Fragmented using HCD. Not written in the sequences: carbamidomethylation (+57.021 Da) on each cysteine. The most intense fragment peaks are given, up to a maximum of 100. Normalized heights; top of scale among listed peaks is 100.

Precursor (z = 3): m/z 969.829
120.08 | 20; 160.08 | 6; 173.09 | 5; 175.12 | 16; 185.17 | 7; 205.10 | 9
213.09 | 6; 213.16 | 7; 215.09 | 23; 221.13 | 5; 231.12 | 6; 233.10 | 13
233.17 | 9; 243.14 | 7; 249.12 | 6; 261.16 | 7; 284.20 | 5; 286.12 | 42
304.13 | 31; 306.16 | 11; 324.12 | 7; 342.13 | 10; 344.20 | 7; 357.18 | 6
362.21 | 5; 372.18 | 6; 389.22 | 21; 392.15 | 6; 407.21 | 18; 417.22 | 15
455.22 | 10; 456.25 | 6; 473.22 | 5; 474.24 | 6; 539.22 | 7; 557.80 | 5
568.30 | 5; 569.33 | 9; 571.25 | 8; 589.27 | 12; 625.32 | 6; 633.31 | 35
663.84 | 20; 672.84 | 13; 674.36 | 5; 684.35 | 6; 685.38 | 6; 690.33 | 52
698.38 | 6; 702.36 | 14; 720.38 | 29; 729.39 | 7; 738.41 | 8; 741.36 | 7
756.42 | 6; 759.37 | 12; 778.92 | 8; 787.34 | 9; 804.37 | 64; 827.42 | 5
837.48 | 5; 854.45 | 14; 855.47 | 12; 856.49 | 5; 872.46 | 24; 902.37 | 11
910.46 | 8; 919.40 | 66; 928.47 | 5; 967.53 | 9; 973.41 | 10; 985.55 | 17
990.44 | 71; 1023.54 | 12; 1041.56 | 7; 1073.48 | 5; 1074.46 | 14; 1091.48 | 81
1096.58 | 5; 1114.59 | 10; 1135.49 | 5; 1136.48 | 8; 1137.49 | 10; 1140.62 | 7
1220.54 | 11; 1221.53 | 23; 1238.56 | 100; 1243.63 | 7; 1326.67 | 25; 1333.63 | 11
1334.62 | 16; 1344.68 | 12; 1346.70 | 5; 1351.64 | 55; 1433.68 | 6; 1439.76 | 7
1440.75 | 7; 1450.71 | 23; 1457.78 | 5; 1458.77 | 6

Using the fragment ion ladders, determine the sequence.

The neutral mass of the precursor (m/z 969.829, 3+) is 2906.465 Da.

From a start of water plus a proton (19.018), the y ions read from the C-terminal end:
y1 175.12: +156.10 = R
y2 306.16: +131.04 = M
y3 407.21: +101.05 = T
y5 633.31: +226.10 = a gap that could be E + P
y6 690.33: +57.02 = G
y7 804.37: +114.04 = N
y8 919.40: +115.03 = D
y9 990.44: +71.04 = A
y10 1091.48: +101.04 = T
y11 1238.56: +147.08 = F
y12 1351.64: +113.08 = L/I
y13 1450.71: +99.07 = V
Whole peptide (MH+) minus the last y ion: 1456.76 = a stretch of undetermined residues

The b ladder begins at 1.007 (a proton) and is read from the N-terminus:
b2 233.10: +232.09 = a gap that could be M + T
b3 304.13: +71.03 = A
b4 417.22: +113.09 = L/I
b5 474.24: +57.02 = G
b6 589.27: +115.03 = D
b7 702.36: +113.09 = L/I
b8 759.37: +57.01 = G
b9 872.46: +113.09 = L/I
b10 985.55: +113.09 = L/I
b11 1114.59: +129.04 = E
b12 1243.63: +129.04 = E
b13 1344.68: +101.05 = T

Across the two ladders, b 1344.68 to the complement of y 1450.71: 113.09 = L/I

Together the steps give <gap 232.09>ALGDLGLLEETLVLFTADNG<gap 226.10>TMR, with each open stretch written as its mass. I and L are not distinguished.

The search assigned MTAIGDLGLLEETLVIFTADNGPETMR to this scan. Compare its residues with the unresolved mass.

- MT: calculated 232.088, observed 232.09
- PE: calculated 226.095, observed 226.10
Its calculated mass is 2906.441 Da, and the precursor gives 2906.465.

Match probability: 0.99
Assignments: imm F at 120.08, internal TA at 173.09, y1 at 175.12, internal LV-CO at 185.17, a2 at 205.10, internal LV at 213.16, b2-H2O at 215.09, internal FT-CO at 221.13, internal FT-H2O at 231.12, b2 at 233.10, internal IF-CO at 233.17, internal LE at 243.14, internal FT at 249.12, internal IF at 261.16, internal LGL at 284.20, b3-H2O at 286.12, b3 at 304.13, y2 at 306.16, internal IFT-H2O at 344.20, internal AIGD at 357.18, internal IFT at 362.21, internal LEE at 372.18, a4 at 389.22, y3 at 407.21, b4 at 417.22, internal LEET at 473.22, b5 at 474.24, b6 at 589.27, y5 at 633.31, a7 at 674.36, b7-H2O at 684.35, y6 at 690.33, b7 at 702.36, b8-H2O at 741.36, b8 at 759.37, y7-NH3 at 787.34, y7 at 804.37, b9-H2O at 854.45, b9 at 872.46, y8-NH3 at 902.37, y8 at 919.40, b10-H2O at 967.53, y9-NH3 at 973.41, b10 at 985.55, y9 at 990.44, y10-H2O at 1073.48, y10-NH3 at 1074.46, y10 at 1091.48, b11-H2O at 1096.58, b11 at 1114.59, y11-H2O at 1220.54, y11-NH3 at 1221.53, y11 at 1238.56, b12 at 1243.63, b13-H2O at 1326.67, y12-H2O at 1333.63, y12-NH3 at 1334.62, b13 at 1344.68, y12 at 1351.64, y13-NH3 at 1433.68, b14-H2O at 1439.76, b14-H2O M+1 at 1440.75, y13 at 1450.71